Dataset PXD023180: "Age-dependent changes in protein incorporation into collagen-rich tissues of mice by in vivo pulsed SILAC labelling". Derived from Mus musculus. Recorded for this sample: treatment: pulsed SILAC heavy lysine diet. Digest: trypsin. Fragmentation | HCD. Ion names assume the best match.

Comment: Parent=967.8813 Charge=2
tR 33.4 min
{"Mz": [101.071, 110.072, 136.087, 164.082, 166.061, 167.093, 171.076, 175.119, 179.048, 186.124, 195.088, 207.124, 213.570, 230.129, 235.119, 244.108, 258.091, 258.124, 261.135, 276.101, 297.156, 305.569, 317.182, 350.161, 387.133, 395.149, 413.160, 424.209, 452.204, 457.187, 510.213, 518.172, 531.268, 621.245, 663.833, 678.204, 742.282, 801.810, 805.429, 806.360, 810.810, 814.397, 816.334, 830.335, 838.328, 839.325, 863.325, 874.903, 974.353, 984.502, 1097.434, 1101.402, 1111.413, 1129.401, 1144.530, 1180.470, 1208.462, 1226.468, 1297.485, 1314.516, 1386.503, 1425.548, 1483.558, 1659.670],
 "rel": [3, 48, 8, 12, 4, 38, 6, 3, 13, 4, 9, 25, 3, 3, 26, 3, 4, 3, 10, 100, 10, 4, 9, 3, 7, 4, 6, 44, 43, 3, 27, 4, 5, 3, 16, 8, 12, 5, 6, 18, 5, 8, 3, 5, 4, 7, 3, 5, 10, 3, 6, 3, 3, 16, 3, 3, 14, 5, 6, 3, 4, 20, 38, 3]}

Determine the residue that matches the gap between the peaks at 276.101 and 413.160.
The gap comes to 137.059. The residue that fits is histidine (H), residue mass 137.059.

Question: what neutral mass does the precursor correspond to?
With 1.00728 as the proton mass, (m/z − 1.00728) × 2 = 1933.748 Da.

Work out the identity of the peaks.
179.048,y(1)+ +C[Carbamidomethyl]
276.101,y(2)+ +P
413.160,y(3)+ +H
510.213,y(4)+ +P
806.360,y(7)+ +PAQ
1097.434,y(9)+ +MC[Carbamidomethyl]
1386.503,y(11)+ +C[Carbamidomethyl]E
1483.558,y(12)+ +P
742.282,y(12)++
810.810,y(13)++ +H
839.325,y(14)++ +G
258.124,b(2)+ +AW
452.204,b(4)+ +GH
838.328,b(7)+ +PC[Carbamidomethyl]E
1129.401,b(9)+ +MC[Carbamidomethyl]
1297.485,b(11)+ +PA
1425.548,b(12)+ +Q
1659.670,b(14)+ +PH
830.335,b(14)++
258.091,y(2)-H2O+
395.149,y(3)-H2O+
621.245,y(5)-NH3+
801.810,y(13)-H2O++
230.129,a(2)+
424.209,a(4)+
1101.402,a(9)+
167.093,int. GH-CO
195.088,int. GH
207.124,int. HP-CO
235.119,int. HP
244.108,int. WG
297.156,int. PAQ
387.133,int. PC[Carbamidomethyl]E
457.187,int. C[Carbamidomethyl]PAQ
518.172,int. PC[Carbamidomethyl]EM
531.268,int. PAQPH
678.204,int. PC[Carbamidomethyl]EMC[Carbamidomethyl]
101.071,Imm-Q
110.072,Imm-H

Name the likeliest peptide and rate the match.
1. AWGHPC[Carbamidomethyl]EMC[Carbamidomethyl]PAQPHPC[Carbamidomethyl]: 99%

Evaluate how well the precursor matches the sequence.
The deviation from the calculated m/z of 967.8813 is 0.0 ppm.

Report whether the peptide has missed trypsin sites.
The peptide contains none.

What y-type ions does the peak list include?
y1, y2, y3, y4, y7, y9, y11, y12, y13 and y14.